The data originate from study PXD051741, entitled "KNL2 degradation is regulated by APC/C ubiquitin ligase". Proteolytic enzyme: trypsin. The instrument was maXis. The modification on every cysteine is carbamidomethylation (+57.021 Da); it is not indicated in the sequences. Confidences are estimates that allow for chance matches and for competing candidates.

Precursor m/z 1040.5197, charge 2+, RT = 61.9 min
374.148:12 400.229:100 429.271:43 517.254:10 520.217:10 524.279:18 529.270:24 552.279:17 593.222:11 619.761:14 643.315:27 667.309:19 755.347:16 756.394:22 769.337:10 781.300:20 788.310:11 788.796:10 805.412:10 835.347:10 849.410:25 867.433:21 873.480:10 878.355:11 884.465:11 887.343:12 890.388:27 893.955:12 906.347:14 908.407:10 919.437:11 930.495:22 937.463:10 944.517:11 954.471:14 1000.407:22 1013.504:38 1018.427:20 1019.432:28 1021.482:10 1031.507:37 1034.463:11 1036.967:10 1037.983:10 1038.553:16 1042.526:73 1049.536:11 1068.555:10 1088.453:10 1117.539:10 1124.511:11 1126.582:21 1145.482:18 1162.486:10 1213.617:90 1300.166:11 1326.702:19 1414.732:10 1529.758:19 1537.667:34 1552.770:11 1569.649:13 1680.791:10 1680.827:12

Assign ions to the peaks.
400.229 y3 +PQR; 529.270 y4 +E; 643.315 y5 +N; 756.394 y6 +I; 884.465 y7 +Q; 1013.504 y8 +E; 1126.582 y9 +I; 1213.617 y10 +S; 1326.702 y11 +L; 552.279 b5; 667.309 b6 +D; 867.433 b8 +SL; 954.471 b9 +S; 1680.827 b15; 849.410 b8-18; 1049.536 b10-18; 1031.507 prec-18^2

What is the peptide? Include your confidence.
FFGSLDSLSIEQINEPQR [0.99]

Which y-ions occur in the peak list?
y3, y4, y5, y6, y7, y8, y9, y10 and y11.

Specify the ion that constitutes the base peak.
Peak at m/z 400.229, assigned y3: the last 3 residues (PQR), charge 1+.

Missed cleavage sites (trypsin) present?
No, none.

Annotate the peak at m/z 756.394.
m/z 756.394 = y6; the last 6 residues (INEPQR), charge 1+.